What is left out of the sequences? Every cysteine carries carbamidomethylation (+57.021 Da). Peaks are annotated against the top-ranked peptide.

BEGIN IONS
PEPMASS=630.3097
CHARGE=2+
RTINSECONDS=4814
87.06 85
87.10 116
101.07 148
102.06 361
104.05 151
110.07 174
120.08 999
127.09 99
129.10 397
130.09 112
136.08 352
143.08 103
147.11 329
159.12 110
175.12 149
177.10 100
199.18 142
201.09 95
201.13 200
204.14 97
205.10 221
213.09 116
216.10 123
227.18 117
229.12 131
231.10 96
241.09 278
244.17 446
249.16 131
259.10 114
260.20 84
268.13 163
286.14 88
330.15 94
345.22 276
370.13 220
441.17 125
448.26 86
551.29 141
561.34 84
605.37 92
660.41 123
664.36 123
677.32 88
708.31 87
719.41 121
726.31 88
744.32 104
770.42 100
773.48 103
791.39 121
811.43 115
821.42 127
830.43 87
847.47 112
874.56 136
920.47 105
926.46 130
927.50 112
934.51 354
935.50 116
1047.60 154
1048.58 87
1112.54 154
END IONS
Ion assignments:
- y1+, 147.11
- y4+, 551.29
- y5+, 664.36
- y6+, 811.43
- y7+, 926.46
- y9+, 1112.54
- b2+, 205.10
- y1-H2O+, 129.10
- y1-NH3+, 130.09
- a2+, 177.10
- imm Q, 101.07
- imm E, 102.06
- imm F, 120.08
Sequence: FGEDFIEQFK (99%)
Precursor error: +14.2 ppm
Explained intensity: 32%
Protein: Heat shock 70 kDa protein 12A (HSPA12A, O43301)
Organism: Homo sapiens

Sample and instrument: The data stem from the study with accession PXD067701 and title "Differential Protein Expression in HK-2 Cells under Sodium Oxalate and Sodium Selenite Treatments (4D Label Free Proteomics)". Species of origin: Homo sapiens. Conditions of this sample: strain: HK-2; material: cells. The digest was prepared with trypsin. Instrument: Q Exactive, HCD.